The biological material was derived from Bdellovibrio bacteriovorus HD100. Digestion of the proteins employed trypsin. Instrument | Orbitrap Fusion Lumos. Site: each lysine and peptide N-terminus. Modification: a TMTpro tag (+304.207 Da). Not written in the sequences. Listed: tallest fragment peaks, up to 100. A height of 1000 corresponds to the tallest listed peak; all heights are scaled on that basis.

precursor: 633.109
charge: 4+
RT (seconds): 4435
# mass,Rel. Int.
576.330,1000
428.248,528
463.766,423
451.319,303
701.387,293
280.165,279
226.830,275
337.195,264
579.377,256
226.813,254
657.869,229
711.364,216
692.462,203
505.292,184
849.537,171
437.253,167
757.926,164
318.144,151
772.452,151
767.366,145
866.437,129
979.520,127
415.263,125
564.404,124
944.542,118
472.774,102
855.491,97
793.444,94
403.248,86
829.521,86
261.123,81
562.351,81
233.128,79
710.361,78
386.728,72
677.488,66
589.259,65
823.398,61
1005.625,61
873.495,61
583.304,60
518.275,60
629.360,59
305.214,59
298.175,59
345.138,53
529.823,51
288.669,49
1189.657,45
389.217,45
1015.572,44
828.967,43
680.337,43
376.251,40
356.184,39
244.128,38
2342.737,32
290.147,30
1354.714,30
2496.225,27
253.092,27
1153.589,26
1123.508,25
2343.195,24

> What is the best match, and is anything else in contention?
#1 AEAPVTAALSGAEIDHLQK, confident

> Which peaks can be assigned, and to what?
244.13  int TAA
253.09  int DH
280.17  int PVT-18
298.18  int PVT
305.21  tag ion
345.14  int SGAE
376.25  b1
415.26  y4^2
451.32  y1
472.77  y5^2
505.29  b2
562.35  y2-17
576.33  b3
579.38  y2
629.36  y8^2
657.87  y9^2
692.46  y3
701.39  y10^2
757.93  y11^2
772.45  b5
793.44  y12^2
828.97  y13^2
829.52  y4
855.49  b6-18
873.50  b6
944.54  b7
1015.57  b8
Apparently also in the isolation window: DYQPLLVSQVYDR, 3+, precursor 634.01. Ions: y2 290.15, b2 583.30, y5 680.34, b3 711.36, y6 767.37, y7 866.44, y8 979.52, y10 1189.66